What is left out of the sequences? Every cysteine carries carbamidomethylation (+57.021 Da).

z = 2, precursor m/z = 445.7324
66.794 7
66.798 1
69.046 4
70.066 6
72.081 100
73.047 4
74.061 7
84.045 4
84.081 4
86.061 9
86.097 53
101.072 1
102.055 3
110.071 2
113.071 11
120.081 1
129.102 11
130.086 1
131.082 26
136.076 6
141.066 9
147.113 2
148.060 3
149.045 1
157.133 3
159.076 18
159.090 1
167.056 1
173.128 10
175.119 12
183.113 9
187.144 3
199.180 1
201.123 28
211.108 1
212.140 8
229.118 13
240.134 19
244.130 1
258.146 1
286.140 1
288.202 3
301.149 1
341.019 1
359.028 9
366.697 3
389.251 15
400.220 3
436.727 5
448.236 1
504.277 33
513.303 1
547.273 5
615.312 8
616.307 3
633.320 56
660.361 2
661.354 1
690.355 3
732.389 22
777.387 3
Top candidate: GTVEDTLR
Conf.: confident
Also possible: none
Chemical formula: C36H63N11O15 | Intensity explained: 79% | Neutral mass: 889.450 Da | Order not shown by the fragments: G1-T2
Peak labels: 72.08 imm. V; 74.06 imm. T; 84.05 imm. E-H2O; 86.10 imm. L/I; 102.06 imm. E; 131.08 a2; 141.07 b2-H2O; 159.08 b2; 173.13 TV-CO internal; 175.12 y1; 183.11 TV-H2O internal; 201.12 TV internal; 211.11 VE-H2O internal; 229.12 VE internal; 240.13 b3-H2O; 244.13 y4-NH3++; 258.15 b3; 288.20 y2; 366.70 y6++; 389.25 y3; 436.73 parent-H2O++; 504.28 y4; 615.31 y5-H2O; 633.32 y5; 732.39 y6

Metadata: Sample: Giardia lamblia ATCC 50803. Conditions of this sample: material: trophozoite cells; medium: TYI-S-33; strain: WB-C6; genotype: parental, metronidazole sensitive. Proteins were proteolysed with trypsin. MS/MS on Q Exactive Plus, fragmentation by HCD.